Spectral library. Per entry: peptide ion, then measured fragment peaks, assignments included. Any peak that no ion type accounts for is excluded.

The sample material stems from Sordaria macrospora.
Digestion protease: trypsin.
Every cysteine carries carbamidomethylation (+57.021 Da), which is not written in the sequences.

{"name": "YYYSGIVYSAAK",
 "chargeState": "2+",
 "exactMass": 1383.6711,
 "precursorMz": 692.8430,
 "moz": [129.1021, 136.0756, 147.1126, 218.1499, 223.1071, 251.1032, 258.1446, 270.1804, 289.1866, 290.1128, 299.1385, 308.1246, 322.1399, 327.1331, 357.2137, 376.2208, 421.2068, 490.2025, 539.2814, 638.3513, 751.4269, 808.4565, 895.4877, 1040.5359, 1058.5525, 1221.6016],
 "I": [429, 10000, 295, 340, 312, 480, 288, 221, 368, 142, 9624, 112, 105, 2778, 203, 1187, 348, 109, 1561, 1436, 384, 1945, 3882, 419, 4519, 469],
 "annotation": ["y1-H2O", "Y immonium", "y1", "y2", "internal YS-CO", "internal YS", "internal SGI", "internal GIV", "y3", "internal YSG-H2O", "a2", "internal YSG", "internal YSA", "b2", "internal SGIV", "y4", "internal YSGI", "b3", "y5", "y6", "y7", "y8", "y9", "y10-H2O", "y10", "y11"]}
Chance of being right: 99%

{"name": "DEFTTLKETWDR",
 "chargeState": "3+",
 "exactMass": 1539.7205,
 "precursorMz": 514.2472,
 "moz": [175.1191, 185.0922, 187.1438, 203.1017, 215.1385, 217.0815, 221.1278, 231.1125, 242.1856, 245.0763, 249.1235, 273.1198, 288.1339, 290.1443, 332.1600, 350.1695, 409.1926, 417.7097, 472.2765, 474.2523, 476.2244, 524.7765, 575.2979, 577.2719, 639.8303, 688.3047, 704.3424, 706.3146, 816.4028, 834.4069, 930.4604, 947.4940, 1048.5354, 1296.6555],
 "I": [3274, 906, 1458, 718, 244, 10000, 1306, 1311, 707, 5151, 992, 194, 222, 697, 2196, 377, 209, 714, 204, 203, 1953, 900, 1879, 3555, 281, 1530, 168, 7871, 175, 8013, 210, 2742, 2421, 2747],
 "annotation": ["y1", "internal TT-H2O", "internal TL-CO", "internal TT", "internal TL", "a2", "internal FT-CO", "internal FT-H2O", "internal LK", "b2", "internal FT", "y2-NH3", "internal TW", "y2", "internal FTT-H2O", "internal FTT", "y6-NH3^2", "y6^2", "internal TLKE", "y7^2", "y3", "y8^2", "y9^2", "y4", "y10-H2O^2", "y5-H2O", "y11-H2O^2", "y5", "y6-H2O", "y6", "y7-NH3", "y7", "y8", "y10"]}
Chance of being right: 99%

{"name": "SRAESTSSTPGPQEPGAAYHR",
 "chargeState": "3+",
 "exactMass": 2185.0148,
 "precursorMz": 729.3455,
 "moz": [155.0814, 175.1189, 198.1246, 226.1182, 258.1084, 283.1398, 312.1774, 355.1608, 380.1934, 444.2175, 475.2398, 509.2351, 546.2740, 563.2736, 617.3103, 632.2988, 674.3384, 701.3181, 719.3312, 771.3890, 788.3557, 806.3645, 863.3922, 879.4139, 889.4052, 900.4314, 907.4111, 1011.4652, 1028.4830, 1061.4797, 1125.5479, 1182.5491, 1279.6193],
 "I": [403, 522, 109, 906, 184, 121, 284, 983, 882, 154, 294, 1071, 469, 110, 157, 455, 1215, 112, 626, 10000, 742, 1087, 1074, 2595, 1942, 1855, 5869, 262, 539, 2507, 1227, 764, 2981],
 "annotation": ["internal PG", "y1", "internal PQ-CO", "internal PQ", "internal QE", "internal GPQ", "y2", "internal PQE", "internal PGPQ", "b4", "y3", "internal PGPQE", "y4", "y10^2", "y5", "b6", "y6", "b7-H2O", "b7", "y7", "b8-H2O", "b8", "y17-NH3^2", "a9", "b9-H2O", "y8", "b9", "y9-NH3", "y9", "b11", "y10", "y11", "y12"]}
Chance of being right: 99%